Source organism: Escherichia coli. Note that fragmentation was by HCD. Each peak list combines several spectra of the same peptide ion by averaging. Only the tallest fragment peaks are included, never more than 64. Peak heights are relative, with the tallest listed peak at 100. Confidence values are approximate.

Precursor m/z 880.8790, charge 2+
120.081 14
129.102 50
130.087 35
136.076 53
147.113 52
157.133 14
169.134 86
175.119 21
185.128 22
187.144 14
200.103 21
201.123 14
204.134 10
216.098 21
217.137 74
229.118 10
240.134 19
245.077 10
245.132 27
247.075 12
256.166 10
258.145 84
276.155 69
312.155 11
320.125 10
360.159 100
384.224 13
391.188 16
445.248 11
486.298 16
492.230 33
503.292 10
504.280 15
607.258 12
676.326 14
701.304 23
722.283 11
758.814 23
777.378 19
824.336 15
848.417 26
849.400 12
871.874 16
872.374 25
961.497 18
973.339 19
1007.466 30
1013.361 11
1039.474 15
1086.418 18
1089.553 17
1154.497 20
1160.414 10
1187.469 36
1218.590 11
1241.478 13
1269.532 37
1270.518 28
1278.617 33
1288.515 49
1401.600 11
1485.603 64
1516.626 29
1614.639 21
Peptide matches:
* LMDLTTLNDDDTDEK with a sodium ion in place of a proton (+21.982 Da); the site is not settled | 99%
Species: Escherichia coli
Peak annotations:
129.102 y1-H2O
130.087 y1-NH3
147.113 y1
201.123 internal DL-CO
217.137 a2
229.118 internal DL
245.077 internal DE
245.132 b2
247.075 internal MD
258.145 y2-H2O
276.155 y2
360.159 b3
492.230 y4
607.258 y5
701.304 y12 2+
722.283 y6
758.814 y13 2+
824.336 y14 2+
871.874 prec-H2O 2+
872.374 prec-NH3 2+
973.339 y8
1039.474 b9
1086.418 y9
1154.497 b10
1187.469 y10
1269.532 b11
1270.518 b11 isotope
1288.515 y11
1401.600 y12
1485.603 b13
1516.626 y13
1614.639 b14